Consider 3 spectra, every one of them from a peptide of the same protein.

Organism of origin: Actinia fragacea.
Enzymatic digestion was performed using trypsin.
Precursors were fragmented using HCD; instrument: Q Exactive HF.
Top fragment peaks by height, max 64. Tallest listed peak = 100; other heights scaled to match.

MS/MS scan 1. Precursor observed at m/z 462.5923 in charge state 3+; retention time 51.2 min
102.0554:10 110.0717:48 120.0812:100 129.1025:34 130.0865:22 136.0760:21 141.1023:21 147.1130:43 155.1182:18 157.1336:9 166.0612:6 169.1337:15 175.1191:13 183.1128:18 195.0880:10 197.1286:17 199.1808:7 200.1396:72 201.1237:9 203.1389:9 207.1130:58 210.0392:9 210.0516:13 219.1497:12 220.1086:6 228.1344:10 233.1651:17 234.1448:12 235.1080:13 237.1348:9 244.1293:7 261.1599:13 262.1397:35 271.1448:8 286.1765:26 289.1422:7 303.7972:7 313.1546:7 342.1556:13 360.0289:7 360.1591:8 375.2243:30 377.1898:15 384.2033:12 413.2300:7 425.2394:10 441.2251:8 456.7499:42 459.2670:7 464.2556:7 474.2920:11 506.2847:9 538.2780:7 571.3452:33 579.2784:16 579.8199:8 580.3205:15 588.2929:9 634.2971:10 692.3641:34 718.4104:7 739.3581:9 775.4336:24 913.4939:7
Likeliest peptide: NIFVHGFPVIDK, 0.99
Annotation: 120.0812 (imm(F)); 200.1396 (a2); 110.0717 (imm(H)); 147.1130 (y1); 456.7499 (y8^2); 262.1397 (y2); 129.1025 (y1-H2O); 571.3452 (y5); 375.2243 (y3); 286.1765 (y5^2); 775.4336 (y7); 130.0865 (y1-NH3); 233.1651 (internal IF-CO); 197.1286 (internal PV); 169.1337 (internal PV-CO); 261.1599 (internal IF); 342.1556 (internal HGF); 384.2033 (internal FVH); 474.2920 (y4); 195.0880 (internal HG); 425.2394 (internal PVID); 228.1344 (b2); 506.2847 (y9^2); 237.1348 (internal VH); 441.2251 (internal FVHG); 579.8199 (y10^2); 244.1293 (y2-H2O); 718.4104 (y6)

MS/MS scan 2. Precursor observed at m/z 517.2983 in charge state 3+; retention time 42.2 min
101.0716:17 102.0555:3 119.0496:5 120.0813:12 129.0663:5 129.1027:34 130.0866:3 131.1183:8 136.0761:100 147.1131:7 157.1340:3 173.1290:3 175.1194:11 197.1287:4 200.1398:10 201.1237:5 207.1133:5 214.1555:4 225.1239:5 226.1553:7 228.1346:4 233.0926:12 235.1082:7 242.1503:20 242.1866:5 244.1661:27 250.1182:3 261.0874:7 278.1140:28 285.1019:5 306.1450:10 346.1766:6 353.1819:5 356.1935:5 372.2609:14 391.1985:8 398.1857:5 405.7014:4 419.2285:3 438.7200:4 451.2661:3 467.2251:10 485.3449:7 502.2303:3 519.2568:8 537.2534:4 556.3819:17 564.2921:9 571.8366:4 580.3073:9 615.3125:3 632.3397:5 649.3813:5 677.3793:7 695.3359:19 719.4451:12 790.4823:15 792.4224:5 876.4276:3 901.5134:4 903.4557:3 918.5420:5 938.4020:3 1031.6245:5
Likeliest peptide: YNIQLQAYAIKPK, 0.99
Annotation: 136.0761 (imm(Y)); 129.1027 (y1-H2O); 278.1140 (b2); 244.1661 (y2); 242.1503 (internal IQ); 556.3819 (y5); 101.0716 (imm(Q)); 790.4823 (y7); 372.2609 (y3); 719.4451 (y6); 306.1450 (internal AYA); 200.1398 (internal NI-CO); 519.2568 (b4); 391.1985 (b3); 235.1082 (internal AY); 485.3449 (y4); 226.1553 (y2-H2O); 261.0874 (b2-NH3); 147.1131 (y1); 918.5420 (y8); 207.1133 (internal AY-CO); 632.3397 (b5); 1031.6245 (y9); 242.1866 (internal IK); 356.1935 (internal NIQ); 214.1555 (internal IQ-CO); 228.1346 (internal NI); 571.8366 (y10-NH3^2); 901.5134 (y8-NH3); 250.1182 (a2); 419.2285 (internal AYAI); 502.2303 (b4-NH3); 130.0866 (y1-NH3); 615.3125 (b5-NH3); 451.2661 (y8-NH3^2)

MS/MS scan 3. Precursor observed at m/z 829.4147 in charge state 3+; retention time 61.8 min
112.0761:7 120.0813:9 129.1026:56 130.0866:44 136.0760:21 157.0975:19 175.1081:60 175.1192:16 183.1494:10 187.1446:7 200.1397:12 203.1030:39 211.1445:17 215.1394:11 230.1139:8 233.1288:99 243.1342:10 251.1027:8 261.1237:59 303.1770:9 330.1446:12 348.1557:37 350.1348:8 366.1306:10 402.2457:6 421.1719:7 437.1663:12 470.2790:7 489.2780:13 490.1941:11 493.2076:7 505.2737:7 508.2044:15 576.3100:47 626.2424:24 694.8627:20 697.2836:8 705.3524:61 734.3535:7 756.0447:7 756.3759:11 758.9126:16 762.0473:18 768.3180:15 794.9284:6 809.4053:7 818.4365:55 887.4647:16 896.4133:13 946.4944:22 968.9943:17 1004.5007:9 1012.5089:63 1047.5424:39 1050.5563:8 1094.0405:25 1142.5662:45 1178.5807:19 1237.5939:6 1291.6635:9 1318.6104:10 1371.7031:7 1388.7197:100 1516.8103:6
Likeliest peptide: TTPYSYDAAKPLMTQLESSVQR, 0.99
Annotation: 1388.7197 (y12); 233.1288 (internal PY-CO); 1012.5089 (y18^2); 705.3524 (y6); 175.1081 (a2); 261.1237 (internal PY); 818.4365 (y7); 576.3100 (y5); 1142.5662 (y20^2); 1047.5424 (y9); 203.1030 (b2); 348.1557 (internal PYS); 1094.0405 (y19^2); 626.2424 (internal PYSYD); 946.4944 (y8); 136.0760 (imm(Y)); 694.8627 (y12^2); 1178.5807 (y10); 762.0473 (y20^3); 968.9943 (y17^2); 211.1445 (internal PL); 175.1192 (y1); 758.9126 (y13^2); 887.4647 (y16^2); 489.2780 (y4); 330.1446 (internal PYS-H2O); 437.1663 (internal SYDA); 200.1397 (internal AK); 215.1394 (internal LE-CO); 183.1494 (internal PL-CO); 243.1342 (internal LE); 366.1306 (internal SYD); 303.1770 (y2); 1291.6635 (y11); 230.1139 (internal TQ); 697.2836 (internal PYSYDA); 251.1027 (internal YS); 350.1348 (internal YDA); 1371.7031 (y12-NH3); 470.2790 (internal KPLM); 421.1719 (internal YDAA); 1516.8103 (y13); 402.2457 (y3)

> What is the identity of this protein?
Uncharacterized protein LOC116290172 (LOC116290172, A0A6P8H9A9, Actinia tenebrosa).

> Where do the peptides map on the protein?
TTPYSYDAAKPLMTQLESSVQR (45-66), NIFVHGFPVIDK (229-240), YNIQLQAYAIKPK (444-456).

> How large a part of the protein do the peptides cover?
Coverage: 47 of 624 residues, 8%.